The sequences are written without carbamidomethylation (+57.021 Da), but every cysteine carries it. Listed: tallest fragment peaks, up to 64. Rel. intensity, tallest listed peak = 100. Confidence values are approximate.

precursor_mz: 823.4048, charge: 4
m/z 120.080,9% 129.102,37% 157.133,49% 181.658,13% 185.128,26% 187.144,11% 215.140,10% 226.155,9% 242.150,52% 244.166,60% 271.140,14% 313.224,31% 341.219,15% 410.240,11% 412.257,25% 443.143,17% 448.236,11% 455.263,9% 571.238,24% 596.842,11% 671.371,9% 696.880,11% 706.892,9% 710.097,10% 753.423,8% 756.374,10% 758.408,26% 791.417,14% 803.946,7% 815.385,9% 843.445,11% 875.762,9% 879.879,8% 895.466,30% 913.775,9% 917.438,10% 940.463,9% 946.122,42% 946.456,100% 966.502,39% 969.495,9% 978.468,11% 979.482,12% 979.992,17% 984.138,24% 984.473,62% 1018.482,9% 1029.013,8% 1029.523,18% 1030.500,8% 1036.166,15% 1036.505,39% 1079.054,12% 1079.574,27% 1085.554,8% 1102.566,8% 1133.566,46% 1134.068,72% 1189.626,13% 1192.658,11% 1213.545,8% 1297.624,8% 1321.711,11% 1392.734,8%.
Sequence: ALGVNPDDDKPSGSSDETLAELIAHSSTAPAPK
How sure: 0.99
PTMs: none
Formula: C139H224N38O54
Theoretical neutral mass: 3289.5950 Da
Precursor error: -1.5 ppm
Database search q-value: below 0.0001
Protein: Long-chain-fatty-acid--CoA ligase FadD13 (fadD2, P95227)
Protein positions: 184-216
Residues the ladder does not order: A1-L2, D7-K10, P11-S14, S15-E17, S27-A29, P30-A31, P32-K33
Peak annotations: y1-H2O at 129.102, a2 at 157.133, b2 at 185.128, internal TL-CO at 187.144, internal TL at 215.140, y2-H2O at 226.155, b3 at 242.150, y2 at 244.166, internal GVN at 271.140, a4 at 313.224, b4 at 341.219, y4 at 412.257, internal PDDD at 443.143, y9(2+) at 448.236, b5 at 455.263, internal PDDDK at 571.238, y12(2+) at 596.842, y7 at 671.371, y14(2+) at 696.880, y15(2+) at 753.423, y8 at 758.408, y16(2+) at 803.946, y9 at 895.466, y27(3+) at 913.775, y28(3+) at 946.122, y28(3+)+i at 946.456, y10 at 966.502, y19(2+) at 969.495, y29(3+) at 984.138, y29(3+)+i at 984.473, y31(3+) at 1036.166, y31(3+)+i at 1036.505, y23(2+) at 1133.566, y23(2+)+i at 1134.068, y12 at 1192.658, y13 at 1321.711

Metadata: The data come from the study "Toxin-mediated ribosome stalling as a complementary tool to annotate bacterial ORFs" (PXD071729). In terms of species, the sample is from Mycobacterium tuberculosis H37Rv. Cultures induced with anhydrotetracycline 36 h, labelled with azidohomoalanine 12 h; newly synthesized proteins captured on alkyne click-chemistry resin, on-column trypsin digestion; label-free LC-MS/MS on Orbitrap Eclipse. For digestion, trypsin was used. For these measurements the instrument was Orbitrap Eclipse.